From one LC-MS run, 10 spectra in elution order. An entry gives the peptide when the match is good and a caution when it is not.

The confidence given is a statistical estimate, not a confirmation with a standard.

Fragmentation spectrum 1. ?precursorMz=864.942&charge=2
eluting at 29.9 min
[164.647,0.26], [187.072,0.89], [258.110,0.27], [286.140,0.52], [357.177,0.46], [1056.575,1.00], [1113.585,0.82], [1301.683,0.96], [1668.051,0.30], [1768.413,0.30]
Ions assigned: 1056.575 -> y10 | 1301.683 -> y13 | 187.072 -> b2 | 1113.585 -> y11 | 286.140 -> b3 | 357.177 -> b4
Best match: DAVAASTGPITTQSANPK (very likely)

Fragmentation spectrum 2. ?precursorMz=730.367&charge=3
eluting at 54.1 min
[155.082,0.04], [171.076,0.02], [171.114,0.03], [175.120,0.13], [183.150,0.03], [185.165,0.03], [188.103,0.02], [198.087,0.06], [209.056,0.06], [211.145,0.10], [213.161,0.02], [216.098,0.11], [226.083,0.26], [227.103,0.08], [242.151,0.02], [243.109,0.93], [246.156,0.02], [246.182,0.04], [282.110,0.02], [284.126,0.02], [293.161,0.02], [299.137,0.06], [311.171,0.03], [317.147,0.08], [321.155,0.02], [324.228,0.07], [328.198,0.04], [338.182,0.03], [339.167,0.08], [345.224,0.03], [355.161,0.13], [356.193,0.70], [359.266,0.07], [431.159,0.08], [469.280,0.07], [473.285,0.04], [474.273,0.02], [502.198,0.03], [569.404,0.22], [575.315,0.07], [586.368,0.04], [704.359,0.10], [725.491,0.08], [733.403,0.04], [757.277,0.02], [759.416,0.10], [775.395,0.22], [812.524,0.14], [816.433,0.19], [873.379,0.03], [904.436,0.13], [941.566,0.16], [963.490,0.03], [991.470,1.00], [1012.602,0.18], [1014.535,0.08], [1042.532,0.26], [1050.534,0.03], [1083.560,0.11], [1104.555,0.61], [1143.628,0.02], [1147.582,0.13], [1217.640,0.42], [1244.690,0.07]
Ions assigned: 1042.532 -> b10 | 816.433 -> b8 | 1147.582 -> y10 | 175.120 -> y1 | 759.416 -> b7 | 1014.535 -> a10 | 733.403 -> y6 | 473.285 -> y4 | 586.368 -> y5 | 963.490 -> y8 | 171.114 -> b2 | 1050.534 -> y9
Best match: AVDRGFLGPEPSTEM[Oxidation]IAQVR (very likely)
Looks chimeric with: NQLISEAETEVAR, charge 2, m/z 730.37; its peaks: 243.109 -> b2 | 246.156 -> y2 | 345.224 -> y3 | 356.193 -> b3 | 469.280 -> b4 | 575.315 -> y5 | 704.359 -> y6 | 775.395 -> y7 | 904.436 -> y8 | 991.470 -> y9 | 1104.555 -> y10 | 1217.640 -> y11

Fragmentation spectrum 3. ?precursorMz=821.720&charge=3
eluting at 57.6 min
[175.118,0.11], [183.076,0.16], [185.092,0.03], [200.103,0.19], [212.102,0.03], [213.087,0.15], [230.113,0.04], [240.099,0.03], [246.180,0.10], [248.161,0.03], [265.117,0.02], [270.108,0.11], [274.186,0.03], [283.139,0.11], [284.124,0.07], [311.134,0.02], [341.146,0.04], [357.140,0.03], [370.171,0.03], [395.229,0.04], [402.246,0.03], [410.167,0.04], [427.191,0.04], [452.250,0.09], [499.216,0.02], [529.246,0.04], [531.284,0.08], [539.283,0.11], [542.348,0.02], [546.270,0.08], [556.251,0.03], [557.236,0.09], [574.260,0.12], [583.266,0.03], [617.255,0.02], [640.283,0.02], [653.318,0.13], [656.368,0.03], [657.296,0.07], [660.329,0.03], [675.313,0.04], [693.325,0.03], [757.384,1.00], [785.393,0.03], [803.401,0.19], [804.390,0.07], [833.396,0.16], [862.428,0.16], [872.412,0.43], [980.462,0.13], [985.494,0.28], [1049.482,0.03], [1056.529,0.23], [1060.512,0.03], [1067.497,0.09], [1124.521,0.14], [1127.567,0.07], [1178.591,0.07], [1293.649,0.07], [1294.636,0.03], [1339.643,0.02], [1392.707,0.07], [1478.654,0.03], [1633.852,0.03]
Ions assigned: 757.384 -> y6 | 872.412 -> y7 | 985.494 -> y8 | 1056.529 -> y9 | 833.396 -> b9 | 213.087 -> int. PD | 1124.521 -> b12 | 980.462 -> b10 | 175.118 -> y1 | 270.108 -> int. GPD | 1067.497 -> b11 | 531.284 -> y4 | 1127.567 -> y10 | 284.124 -> int. PDA | 341.146 -> int. GPDA | 402.246 -> y3 | 357.140 -> int. SGPD | 185.092 -> int. PD-CO | 1049.482 -> b11-H2O | 1060.512 -> b12-CH4SO | 1478.654 -> b16 | 274.186 -> y2 | 660.329 -> y5 | 1339.643 -> y12
Best match: SAGSM[Oxidation]RGGIFSGPDAALDPEEQVR (very likely)

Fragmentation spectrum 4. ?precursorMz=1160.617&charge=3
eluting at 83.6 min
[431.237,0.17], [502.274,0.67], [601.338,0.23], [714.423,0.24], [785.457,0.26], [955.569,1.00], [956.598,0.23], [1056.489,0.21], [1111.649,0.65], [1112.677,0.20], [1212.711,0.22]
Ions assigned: 955.569 -> y9 | 502.274 -> y4 | 1111.649 -> y11 | 785.457 -> y7 | 714.423 -> y6 | 601.338 -> y5 | 1212.711 -> y12 | 431.237 -> y3
Best match: IIDAAEASGDLKPGGTIVEATSGNTGVGLALVAQQR (toss-up)

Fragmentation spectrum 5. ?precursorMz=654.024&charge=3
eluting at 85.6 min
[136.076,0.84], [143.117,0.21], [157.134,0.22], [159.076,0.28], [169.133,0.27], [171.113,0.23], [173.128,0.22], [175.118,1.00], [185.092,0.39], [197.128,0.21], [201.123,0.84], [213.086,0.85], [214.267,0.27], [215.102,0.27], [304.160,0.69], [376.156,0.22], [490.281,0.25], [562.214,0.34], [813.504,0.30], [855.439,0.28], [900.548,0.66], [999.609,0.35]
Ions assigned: 175.118 -> y1 | 213.086 -> int. PD | 136.076 -> Imm-Y | 900.548 -> y8 | 185.092 -> int. SP | 999.609 -> y9 | 562.214 -> int. PDYAD | 813.504 -> y7 | 159.076 -> b2 | 490.281 -> y4
Best match: ASPDYADIKVSPLLIMAR (very likely)

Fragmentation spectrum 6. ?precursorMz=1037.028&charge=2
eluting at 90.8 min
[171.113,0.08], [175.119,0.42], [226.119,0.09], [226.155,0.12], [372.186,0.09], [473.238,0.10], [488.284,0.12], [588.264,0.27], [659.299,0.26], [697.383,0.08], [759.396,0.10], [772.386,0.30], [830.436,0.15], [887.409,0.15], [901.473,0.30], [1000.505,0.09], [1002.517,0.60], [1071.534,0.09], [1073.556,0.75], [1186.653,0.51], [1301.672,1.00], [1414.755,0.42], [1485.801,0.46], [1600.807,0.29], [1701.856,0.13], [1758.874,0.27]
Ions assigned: 1301.672 -> y13 | 1073.556 -> y11 | 1002.517 -> y10 | 1186.653 -> y12 | 1485.801 -> y15 | 175.119 -> y1 | 1414.755 -> y14 | 772.386 -> b8 | 901.473 -> y9 | 1600.807 -> y16 | 588.264 -> b6 | 1758.874 -> y18 | 659.299 -> b7 | 830.436 -> y8 | 887.409 -> b9 | 1701.856 -> y17 | 488.284 -> y4 | 759.396 -> y7 | 473.238 -> b5 | 1000.505 -> b10 | 1071.534 -> b11 | 372.186 -> b4
Best match: ADKGTDAIDLATAAAAEAIER (near certain)

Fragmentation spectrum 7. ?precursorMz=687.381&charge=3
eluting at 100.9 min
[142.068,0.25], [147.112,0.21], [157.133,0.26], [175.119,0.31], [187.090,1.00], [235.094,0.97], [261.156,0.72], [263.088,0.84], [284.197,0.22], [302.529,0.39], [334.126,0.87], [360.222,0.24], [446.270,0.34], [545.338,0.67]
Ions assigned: 235.094 -> a2 | 334.126 -> b3 | 263.088 -> b2 | 261.156 -> y2 | 360.222 -> y3 | 284.197 -> int. AIV | 147.112 -> y1
Best match: MMAIVAPEKLDAFLAVVNK (very likely)

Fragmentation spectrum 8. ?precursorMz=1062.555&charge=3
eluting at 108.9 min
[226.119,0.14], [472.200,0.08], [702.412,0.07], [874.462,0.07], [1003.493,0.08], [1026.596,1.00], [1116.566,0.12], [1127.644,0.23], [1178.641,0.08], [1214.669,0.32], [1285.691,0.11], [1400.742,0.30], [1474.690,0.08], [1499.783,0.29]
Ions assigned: 1026.596 -> y9 | 1214.669 -> y11 | 1400.742 -> y13 | 1499.783 -> y14 | 1127.644 -> y10 | 226.119 -> int. PQ | 1116.566 -> b11 | 1285.691 -> y12 | 1474.690 -> b15 | 1003.493 -> b10 | 702.412 -> y6 | 874.462 -> b9
Best match: VLTSSSDLAEIDGADLVVDASTPQVSIEVVR (very likely)

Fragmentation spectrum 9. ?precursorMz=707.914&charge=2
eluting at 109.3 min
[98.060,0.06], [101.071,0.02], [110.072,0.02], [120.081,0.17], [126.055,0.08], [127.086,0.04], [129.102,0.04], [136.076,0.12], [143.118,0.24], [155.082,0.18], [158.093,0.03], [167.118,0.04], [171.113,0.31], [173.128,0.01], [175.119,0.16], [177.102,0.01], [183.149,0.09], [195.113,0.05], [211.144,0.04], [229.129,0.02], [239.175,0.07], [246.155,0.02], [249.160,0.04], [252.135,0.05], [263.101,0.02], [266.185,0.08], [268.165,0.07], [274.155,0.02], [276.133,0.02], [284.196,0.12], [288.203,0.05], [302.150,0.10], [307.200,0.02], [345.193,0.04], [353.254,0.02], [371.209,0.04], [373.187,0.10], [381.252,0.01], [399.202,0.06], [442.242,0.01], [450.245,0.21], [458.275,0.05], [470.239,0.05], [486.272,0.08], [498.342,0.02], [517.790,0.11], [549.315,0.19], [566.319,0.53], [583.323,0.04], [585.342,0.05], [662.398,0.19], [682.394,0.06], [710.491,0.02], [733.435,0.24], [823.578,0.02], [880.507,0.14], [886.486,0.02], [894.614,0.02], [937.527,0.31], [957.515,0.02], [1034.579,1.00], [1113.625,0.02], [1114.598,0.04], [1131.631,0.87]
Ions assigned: 1034.579 -> y10 | 1131.631 -> y11 | 566.319 -> y11++ | 171.113 -> b2 | 937.527 -> y9 | 733.435 -> y7 | 143.118 -> a2 | 450.245 -> y4 | 662.398 -> y6 | 549.315 -> y5 | 155.082 -> int. PG | 120.081 -> Imm-F | 175.119 -> y1 | 880.507 -> y8 | 284.196 -> b3 | 517.790 -> y10++ | 302.150 -> int. PGF | 373.187 -> int. PGFA | 183.149 -> int. LP-CO | 486.272 -> int. PGFAL | 266.185 -> b3-H2O | 399.202 -> int. PPGF | 682.394 -> b7 | 195.113 -> int. PP | 585.342 -> int. PGFALV | 252.135 -> int. PPG | 470.239 -> int. PPGFA | 167.118 -> int. PP-CO | 211.144 -> int. LP | 1114.598 -> y11-NH3 | 583.323 -> int. PPGFAL | 127.086 -> int. PG-CO | 158.093 -> y1-NH3 | 229.129 -> y2-NH3 | 246.155 -> y2 | 353.254 -> a4 | 276.133 -> int. GFA | 381.252 -> b4
Best match: GLLPPGFALVGFAR (near certain)

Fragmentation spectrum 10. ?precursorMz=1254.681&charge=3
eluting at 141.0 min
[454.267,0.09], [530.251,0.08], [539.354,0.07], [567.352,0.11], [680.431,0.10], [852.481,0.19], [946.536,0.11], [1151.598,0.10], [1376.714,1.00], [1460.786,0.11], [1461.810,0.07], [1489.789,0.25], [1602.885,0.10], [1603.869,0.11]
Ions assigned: 1376.714 -> y12 | 1489.789 -> y13 | 852.481 -> b9 | 567.352 -> b6 | 1460.786 -> b15 | 946.536 -> y8 | 680.431 -> b7 | 1151.598 -> b12 | 1602.885 -> y14 | 454.267 -> int. PTVGV | 539.354 -> a6
Best match: IPTVGVIGDPDSPLVSLVDDAVLLPFADEKSVVQTR (very likely)
Protein: Sugar isomerase (PWF71_00590, A0AAJ5VBH7) | Location: 108-143

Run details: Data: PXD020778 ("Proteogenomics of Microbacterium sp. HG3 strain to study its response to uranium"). The sample was prepared from Microbacterium sp. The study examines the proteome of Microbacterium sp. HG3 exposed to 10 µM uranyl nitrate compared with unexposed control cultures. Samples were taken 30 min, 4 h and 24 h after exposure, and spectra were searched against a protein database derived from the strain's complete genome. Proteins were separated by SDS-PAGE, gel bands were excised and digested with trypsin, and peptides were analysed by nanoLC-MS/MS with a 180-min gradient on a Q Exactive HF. Sample details: strain: HG3. Protein digestion was performed with trypsin. The mass spectrometer was Q Exactive HF.